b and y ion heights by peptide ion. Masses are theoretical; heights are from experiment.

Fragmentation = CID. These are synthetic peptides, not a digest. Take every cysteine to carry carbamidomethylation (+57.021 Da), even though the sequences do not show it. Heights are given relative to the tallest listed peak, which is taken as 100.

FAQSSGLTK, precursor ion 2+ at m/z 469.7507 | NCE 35
720.3887 100% "y(7)"
592.3301 96% "y(6)"
360.6980 56% "y(7)(2+)"
219.1128 47% "b(2)"
505.2980 27% "y(5)"
347.1714 22% "b(3)"
791.4258 18% "y(8)"
418.2660 14% "y(4)"
792.3887 12% "b(8)"
434.2034 11% "b(4)"
248.1605 10% "y(2)"
396.2165 6% "y(8)(2+)"
147.1128 4% "y(1)"
691.3409 3% "b(7)"
521.2354 2% "b(5)"
578.2569 1% "b(6)"
253.1527 1% "y(5)(2+)"
296.6687 1% "y(6)(2+)"

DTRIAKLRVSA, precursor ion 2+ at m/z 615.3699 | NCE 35
557.8564 100% "y(10)(2+)"
570.8460 7% "b(10)(2+)"
857.5567 2% "y(8)"
545.3406 2% "y(5)"
507.3326 1% "y(9)(2+)"
527.3300 1% "b(9)(2+)"
744.4727 1% "y(7)"
477.7958 1% "b(8)(2+)"
373.1830 1% "b(3)"
429.2820 1% "y(8)(2+)"
673.4355 1% "y(6)"
1013.6578 1% "y(9)"
432.2565 1% "y(4)"
486.2671 1% "b(4)"
798.4832 1% "b(7)"
279.1557 1% "b(5)(2+)"
685.3992 1% "b(6)"
1053.6527 1% "b(9)"
343.2032 1% "b(6)(2+)"
276.1554 1% "y(3)"
1140.6848 1% "b(10)"
337.2214 1% "y(6)(2+)"
954.5844 1% "b(8)"
217.0819 1% "b(2)"
273.1739 1% "y(5)(2+)"
177.0870 1% "y(2)"
1114.7054 1% "y(10)"

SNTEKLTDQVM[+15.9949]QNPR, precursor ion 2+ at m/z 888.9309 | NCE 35
1104.5103 100% "y(9)"
673.3483 84% "y(11)(2+)"
673.3515 84% "b(6)"
1217.5942 66% "y(10)"
1003.4626 42% "y(8)"
661.3086 35% "y(5)"
774.3992 20% "b(7)"
760.3770 19% "y(6)"
788.3934 19% "y(13)(2+)"
514.2732 15% "y(4)"
1505.6901 15% "b(13)"
1116.5531 14% "b(10)"
386.2146 13% "y(3)"
737.8696 11% "y(12)(2+)"
272.1717 11% "y(2)"
1345.6892 10% "y(11)"
432.1725 10% "b(4)"
696.3272 9% "b(12)(2+)"
560.2675 8% "b(5)"
845.4149 8% "y(14)(2+)"
1391.6471 6% "b(12)"
1263.5885 5% "b(11)"
1017.4847 5% "b(9)"
502.2349 3% "y(8)(2+)"
1474.7318 2% "y(12)"
303.1299 2% "b(3)"
753.3486 1% "b(13)(2+)"
609.3008 1% "y(10)(2+)"
552.7587 1% "y(9)(2+)"
509.2460 1% "b(9)(2+)"
1575.7795 1% "y(13)"
1602.7428 1% "b(14)"
889.4261 1% "b(8)"
445.2167 1% "b(8)(2+)"

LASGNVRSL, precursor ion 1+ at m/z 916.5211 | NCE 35
803.4370 100% "y(8)"
698.3944 45% "b(7)"
785.4265 17% "b(8)"
542.2933 7% "b(6)"
645.3679 5% "y(6)"
732.3999 4% "y(7)"
474.3035 4% "y(4)"
443.2249 3% "b(5)"
375.2350 2% "y(3)"
588.3464 1% "y(5)"
329.1819 1% "b(4)"
272.1605 1% "b(3)"

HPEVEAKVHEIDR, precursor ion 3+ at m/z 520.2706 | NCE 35
514.2696 100% "b(9)(2+)"
711.3728 56% "y(12)(2+)"
484.2696 25% "y(8)(2+)"
662.8464 24% "y(11)(2+)"
663.3097 24% "b(6)"
669.3315 15% "y(5)"
335.1694 14% "y(5)(2+)"
598.3251 11% "y(10)(2+)"
384.7036 11% "y(6)(2+)"
532.2725 9% "y(4)"
235.1190 9% "b(2)"
692.8464 6% "b(12)(2+)"
175.1190 6% "y(1)"
403.2299 5% "y(3)"
592.2725 5% "b(5)"
768.3999 4% "y(6)"
445.7402 4% "b(8)(2+)"
791.4046 3% "b(7)"
463.2299 3% "b(4)"
578.7909 2% "b(10)(2+)"
635.3329 2% "b(11)(2+)"
548.7909 2% "y(9)(2+)"
890.4730 2% "b(8)"
396.2060 1% "b(7)(2+)"
364.1616 1% "b(3)"
290.1459 1% "y(2)"
232.1186 1% "b(4)(2+)"
967.5320 1% "y(8)"
332.1585 1% "b(6)(2+)"
896.4948 1% "y(7)"
1096.5746 1% "y(9)"
296.6399 1% "b(5)(2+)"
266.6399 1% "y(4)(2+)"
1195.6429 1% "y(10)"
182.5844 1% "b(3)(2+)"